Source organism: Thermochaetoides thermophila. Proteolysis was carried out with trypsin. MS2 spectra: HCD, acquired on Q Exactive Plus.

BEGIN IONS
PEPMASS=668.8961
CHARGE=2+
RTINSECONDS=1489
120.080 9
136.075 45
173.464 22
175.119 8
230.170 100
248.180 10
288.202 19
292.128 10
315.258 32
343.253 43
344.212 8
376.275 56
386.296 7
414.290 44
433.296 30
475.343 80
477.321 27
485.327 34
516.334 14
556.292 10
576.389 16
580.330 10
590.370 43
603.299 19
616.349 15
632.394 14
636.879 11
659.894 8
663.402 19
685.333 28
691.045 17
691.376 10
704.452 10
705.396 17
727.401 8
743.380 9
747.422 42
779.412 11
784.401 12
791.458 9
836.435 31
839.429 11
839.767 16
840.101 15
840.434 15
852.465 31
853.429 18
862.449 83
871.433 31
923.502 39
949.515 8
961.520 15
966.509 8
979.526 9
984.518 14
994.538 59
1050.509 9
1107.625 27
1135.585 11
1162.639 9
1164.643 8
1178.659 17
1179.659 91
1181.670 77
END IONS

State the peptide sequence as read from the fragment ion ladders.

The precursor's neutral mass is 1335.778 Da, given m/z 668.8961 and charge 2+.

In the y series, reading runs from the C-terminus and begins at water plus a proton (19.018):
y1 376.275: +357.257 = K(+229.16)
y2 475.343: +99.068 = V
y3 590.370: +115.027 = D
y4 705.396: +115.026 = D
y5 852.465: +147.069 = F
y6 923.502: +71.037 = A
y7 994.538: +71.036 = A
Last y ion to whole peptide (MH+): 342.25 = L/I with the terminal +229.16

b series read N-terminus first; origin at a proton (1.007):
b1 343.253: +342.246 = L/I with the terminal +229.16
b2 414.290: +71.037 = A
b3 485.327: +71.037 = A
b4 632.394: +147.067 = F
b5 747.422: +115.028 = D
b6 862.449: +115.027 = D
b7 961.520: +99.071 = V
Gap from the last b ion to MH+ - H2O: 357.25 = K(+229.16)

The spectrum matches [+229.1629]-LAAFDDVK[+229.1629], whose calculated mass is 1335.780 Da. The steps do not tell L from I, so the letters chosen there are not shown by the ladders.

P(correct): 99%
Peak labels: 120.080 [immonium F] | 230.170 [tag ion] | 315.258 [a1] | 343.253 [b1] | 376.275 [y1] | 386.296 [a2] | 414.290 [b2] | 475.343 [y2] | 485.327 [b3] | 590.370 [y3] | 632.394 [b4] | 659.894 [prec-18^2] | 705.396 [y4] | 747.422 [b5] | 852.465 [y5] | 862.449 [b6] | 923.502 [y6] | 961.520 [b7] | 994.538 [y7]
Likely co-fragmented peptide: [+229.1629]-NPDEVSLYQFM[+15.9949]GK[+229.1629] [z=3] - 433.296 [y2] | 556.292 [b3] | 580.330 [y3] | 685.333 [b4] | 727.401 [y4] | 784.401 [b5] | 871.433 [b6] | 984.518 [b7]